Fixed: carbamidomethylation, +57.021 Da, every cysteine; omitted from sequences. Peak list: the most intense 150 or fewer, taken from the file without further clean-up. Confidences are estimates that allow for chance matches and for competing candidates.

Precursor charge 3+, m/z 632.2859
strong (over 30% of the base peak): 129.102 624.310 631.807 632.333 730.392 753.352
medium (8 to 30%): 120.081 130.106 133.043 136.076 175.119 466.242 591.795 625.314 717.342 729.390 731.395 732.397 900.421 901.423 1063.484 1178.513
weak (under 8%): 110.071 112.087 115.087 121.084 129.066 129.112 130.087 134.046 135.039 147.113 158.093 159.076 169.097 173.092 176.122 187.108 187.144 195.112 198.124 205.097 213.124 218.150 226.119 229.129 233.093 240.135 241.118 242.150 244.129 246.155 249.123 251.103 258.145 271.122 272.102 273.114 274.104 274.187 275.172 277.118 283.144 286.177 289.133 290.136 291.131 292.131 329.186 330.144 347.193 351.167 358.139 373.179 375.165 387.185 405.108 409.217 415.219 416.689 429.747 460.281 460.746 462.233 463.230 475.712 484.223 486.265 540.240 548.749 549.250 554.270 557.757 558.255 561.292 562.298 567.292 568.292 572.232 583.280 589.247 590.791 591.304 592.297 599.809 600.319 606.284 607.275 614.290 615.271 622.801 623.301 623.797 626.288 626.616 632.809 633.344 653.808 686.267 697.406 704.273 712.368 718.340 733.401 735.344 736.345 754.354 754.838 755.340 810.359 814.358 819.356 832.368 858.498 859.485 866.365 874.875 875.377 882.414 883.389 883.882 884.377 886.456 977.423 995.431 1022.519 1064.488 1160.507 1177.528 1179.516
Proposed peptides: {"KEESDKN(+0.98)YFEGTGYAR": "very strong"}
Modified residues: deamidation on N7
Theoretical neutral mass: 1893.8381 Da
Precursor mass error: -1.2 ppm
Matched intensity: 35%
Bond coverage: 14 of 15
Measured neutral mass: 1893.836 Da
Peak annotations: Imm-R-NH3 = 112.087; Imm-F = 120.081; Imm-F+i = 121.084; Imm-Y = 136.076; y1-NH3 = 158.093; int(GT) = 159.076; y1 = 175.119; y1+i = 176.122; y2-NH3 = 229.129; b2-H2O = 240.135; b2-NH3 = 241.118; int(DK) = 244.129; y2 = 246.155; int(FE-CO) = 249.123; b2 = 258.145; int(FE) = 277.118; int(GYA) = 292.131; b3 = 387.185; y3 = 409.217; b7²⁺ = 416.689; y4 = 466.242; y5 = 567.292; y5+i = 568.292; b5 = 589.247; y6 = 624.310; y6+i = 625.314; parent-H2O³⁺ = 626.288; y11²⁺ = 653.808; b6 = 717.342; b6+i = 718.340; y7-H2O = 735.344; y7-H2O+i = 736.345; y7 = 753.352; y7+i = 754.354; y13²⁺ = 754.838; y13²⁺+i = 755.340; y14-H2O²⁺ = 810.359; b7-H2O = 814.358; y14²⁺ = 819.356; b7 = 832.368; y15-H2O²⁺ = 874.875; y15-H2O²⁺+i = 875.377; y8-H2O = 882.414; y8-NH3 = 883.389; y15²⁺ = 883.882; y15²⁺+i = 884.377; y8 = 900.421; y8+i = 901.423; b8-H2O = 977.423; b8 = 995.431; y9 = 1063.484; y9+i = 1064.488; y10-H2O = 1160.507; y10 = 1178.513; y10+i = 1179.516

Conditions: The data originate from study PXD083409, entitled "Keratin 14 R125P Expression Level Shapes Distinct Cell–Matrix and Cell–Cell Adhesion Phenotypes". Origin (species): Homo sapiens. Digestion protease: trypsin. For these measurements the instrument was Q Exactive HF.